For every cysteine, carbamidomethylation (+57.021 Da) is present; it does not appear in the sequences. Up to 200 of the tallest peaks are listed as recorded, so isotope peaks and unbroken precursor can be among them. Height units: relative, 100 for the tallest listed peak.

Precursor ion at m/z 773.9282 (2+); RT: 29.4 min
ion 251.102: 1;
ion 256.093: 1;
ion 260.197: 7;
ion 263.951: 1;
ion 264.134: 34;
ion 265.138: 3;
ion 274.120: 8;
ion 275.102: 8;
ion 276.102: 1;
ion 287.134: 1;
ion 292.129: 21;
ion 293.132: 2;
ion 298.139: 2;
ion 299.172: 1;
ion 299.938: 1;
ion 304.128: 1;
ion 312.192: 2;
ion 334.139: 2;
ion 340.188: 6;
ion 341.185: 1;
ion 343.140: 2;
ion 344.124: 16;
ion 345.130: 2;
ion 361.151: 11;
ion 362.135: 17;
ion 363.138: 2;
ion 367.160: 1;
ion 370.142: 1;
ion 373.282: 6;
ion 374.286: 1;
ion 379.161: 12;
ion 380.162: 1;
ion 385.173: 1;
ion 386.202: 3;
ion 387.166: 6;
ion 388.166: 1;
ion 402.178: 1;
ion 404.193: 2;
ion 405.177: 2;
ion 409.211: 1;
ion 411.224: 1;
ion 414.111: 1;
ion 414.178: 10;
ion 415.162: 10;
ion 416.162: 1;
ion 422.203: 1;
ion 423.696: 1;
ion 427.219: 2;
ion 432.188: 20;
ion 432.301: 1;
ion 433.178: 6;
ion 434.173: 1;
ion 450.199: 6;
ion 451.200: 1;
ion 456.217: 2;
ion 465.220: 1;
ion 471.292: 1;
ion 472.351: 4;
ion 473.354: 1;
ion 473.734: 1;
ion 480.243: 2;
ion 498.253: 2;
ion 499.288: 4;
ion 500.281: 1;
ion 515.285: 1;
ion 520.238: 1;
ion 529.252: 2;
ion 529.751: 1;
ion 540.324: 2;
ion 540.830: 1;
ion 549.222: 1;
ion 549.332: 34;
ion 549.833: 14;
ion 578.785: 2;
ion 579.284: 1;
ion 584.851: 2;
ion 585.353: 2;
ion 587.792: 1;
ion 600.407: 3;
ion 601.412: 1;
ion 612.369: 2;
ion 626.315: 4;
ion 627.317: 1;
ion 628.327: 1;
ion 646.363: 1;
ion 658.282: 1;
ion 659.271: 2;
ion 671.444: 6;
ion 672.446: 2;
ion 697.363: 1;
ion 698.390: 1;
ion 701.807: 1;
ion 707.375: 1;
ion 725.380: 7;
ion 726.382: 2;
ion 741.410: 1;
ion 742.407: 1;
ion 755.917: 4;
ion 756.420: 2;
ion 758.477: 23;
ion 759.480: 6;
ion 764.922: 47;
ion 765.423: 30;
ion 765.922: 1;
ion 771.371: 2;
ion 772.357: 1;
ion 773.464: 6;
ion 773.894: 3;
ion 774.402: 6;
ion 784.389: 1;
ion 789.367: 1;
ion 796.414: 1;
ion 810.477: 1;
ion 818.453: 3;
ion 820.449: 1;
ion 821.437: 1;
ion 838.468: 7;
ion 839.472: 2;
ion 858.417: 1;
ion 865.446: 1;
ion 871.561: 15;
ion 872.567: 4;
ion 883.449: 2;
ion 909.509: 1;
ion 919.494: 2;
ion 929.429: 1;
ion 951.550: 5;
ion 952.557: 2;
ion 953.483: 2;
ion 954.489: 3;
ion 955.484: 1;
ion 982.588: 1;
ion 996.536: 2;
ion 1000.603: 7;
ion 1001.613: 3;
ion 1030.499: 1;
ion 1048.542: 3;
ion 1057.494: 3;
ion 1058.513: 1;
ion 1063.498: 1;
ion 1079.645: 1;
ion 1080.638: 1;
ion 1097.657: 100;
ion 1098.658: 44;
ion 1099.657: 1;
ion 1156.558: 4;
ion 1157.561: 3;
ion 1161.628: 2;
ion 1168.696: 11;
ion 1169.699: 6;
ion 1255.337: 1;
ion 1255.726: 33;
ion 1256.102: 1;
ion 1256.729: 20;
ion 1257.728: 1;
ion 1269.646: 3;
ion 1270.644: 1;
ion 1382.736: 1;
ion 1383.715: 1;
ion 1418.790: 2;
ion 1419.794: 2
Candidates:
#1 QYSAPEISAQVLLK, probability 0.99
Modifications: none | Molecular formula: C70H115N17O22 | Precursor mass error: +1.0 ppm | Source protein: Chaperone protein DnaK (dnaK, A0AAE6KSK2) | Residues: 107-120 | Precursor neutral mass: 1545.842 Da | Order not shown by the fragments: L13-K14
Ions assigned:
ion	m/z
internal YS	251.102
y2	260.197
a2	264.134
a2 isotope	265.138
b2-H2O	274.120
b2-NH3	275.102
internal SAQ	287.134
b2	292.129
b2 isotope	293.132
internal APE	298.139
internal AQV	299.172
internal PEI	340.188
b3-H2O	361.151
b3-NH3	362.135
b3-NH3 isotope	363.138
y3	373.282
y3 isotope	374.286
b3	379.161
b3 isotope	380.162
internal SAPE	385.173
internal SAQV	386.202
internal APEI	411.224
a4	422.203
internal PEIS	427.219
b4-H2O	432.188
b4	450.199
b4 isotope	451.200
y4	472.351
y4 isotope	473.354
internal PEISA	498.253
y10-H2O++	540.324
y10-H2O++ isotope	540.830
y10++	549.332
y10++ isotope	549.833
y11++	584.851
y11++ isotope	585.353
y5	600.407
y5 isotope	601.412
internal PEISAQ	626.315
internal PEISAQ isotope	627.317
b6-H2O	658.282
b6-NH3	659.271
y6	671.444
y6 isotope	672.446
y7	758.477
y7 isotope	759.480
precursor-H2O++	764.922
precursor-H2O++ isotope	765.423
precursor-H2O++ 2nd isotope	765.922
b7-H2O	771.371
y8	871.561
y8 isotope	872.567
b9-H2O	929.429
y9-H2O	982.588
y9	1000.603
y9 isotope	1001.613
b10-H2O	1057.494
y10-H2O	1079.645
y10	1097.657
y10 isotope	1098.658
y10 2nd isotope	1099.657
b11-H2O	1156.558
b11-H2O isotope	1157.561
y11	1168.696
y11 isotope	1169.699
y12	1255.726
y12 isotope	1256.729
y12 2nd isotope	1257.728
b12-H2O	1269.646
b12-H2O isotope	1270.644
b13-H2O	1382.736
b13-NH3	1383.715
y13	1418.790
y13 isotope	1419.794

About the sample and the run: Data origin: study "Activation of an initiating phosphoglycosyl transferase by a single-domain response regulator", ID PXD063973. The sample comes from Myxococcus xanthus DK 1622. Experimental condition: strain: DK1622 background; material: cells. For digestion, trypsin was used. Acquired on Orbitrap Exploris 480 with HCD.